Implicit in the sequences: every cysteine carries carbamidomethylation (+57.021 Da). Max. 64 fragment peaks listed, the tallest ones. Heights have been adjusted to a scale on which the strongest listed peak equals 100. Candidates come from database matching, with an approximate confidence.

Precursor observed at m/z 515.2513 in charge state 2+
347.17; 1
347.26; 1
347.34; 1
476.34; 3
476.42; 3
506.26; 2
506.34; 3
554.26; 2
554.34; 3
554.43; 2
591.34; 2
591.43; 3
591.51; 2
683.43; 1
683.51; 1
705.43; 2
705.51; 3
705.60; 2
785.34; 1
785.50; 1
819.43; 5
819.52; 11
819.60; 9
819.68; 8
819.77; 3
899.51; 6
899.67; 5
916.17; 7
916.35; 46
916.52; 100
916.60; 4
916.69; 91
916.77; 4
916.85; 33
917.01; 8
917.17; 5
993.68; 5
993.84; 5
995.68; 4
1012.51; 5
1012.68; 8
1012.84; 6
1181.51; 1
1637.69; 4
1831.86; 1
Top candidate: IPNNDEATR [fairly high]
PTMs: none
Chemical formula: C41H68N14O17
Monoisotopic mass: 1028.4887 Da
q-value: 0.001
Source protein: Transketolase (tkt, A0AAE2EHI4)
Protein positions: 343-351
Specificity: one end was not made by the enzyme
Order taken from the database: A7-R9
Assigned peaks:
347.17; 1 ?
347.26; 1 ?
347.34; 1 y3
476.34; 3 y4
476.42; 3 ?
506.26; 2 ?
506.34; 3 prec-H2O 2+
554.26; 2 ?
554.34; 3 b5
554.43; 2 ?
591.34; 2 ?
591.43; 3 y5
591.51; 2 ?
683.43; 1 b6
683.51; 1 ?
705.43; 2 ?
705.51; 3 y6
705.60; 2 ?
785.34; 1 ?
785.50; 1 ?
819.43; 5 ?
819.52; 11 y7
819.60; 9 ?
819.68; 8 ?
819.77; 3 ?
899.51; 6 y8-NH3
899.67; 5 ?
916.17; 7 ?
916.35; 46 ?
916.52; 100 y8
916.60; 4 ?
916.69; 91 ?
916.77; 4 ?
916.85; 33 ?
917.01; 8 ?
917.17; 5 ?
993.68; 5 ?
993.84; 5 ?
995.68; 4 ?
1012.51; 5 ?
1012.68; 8 ?
1012.84; 6 ?
1181.51; 1 ?
1637.69; 4 ?
1831.86; 1 ?

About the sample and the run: Species listed for the study: Mycoplasmoides genitalium G37 and Mycoplasma mycoides subsp. capri str. GM12. Sample details: strain: JCVI-Syn3A; material: membrane-enriched cell fraction; genotype: synthetic minimal genome; medium: SP4 medium with 3 mg/mL maltose; time: stationary phase; extract: trypsin/Lys-C digest, C18 cleanup. Enzyme used for proteolysis: trypsin. Instrument of acquisition: LTQ Orbitrap Velos Pro. Fragment masses are of low resolution, good to about 0.5 m/z.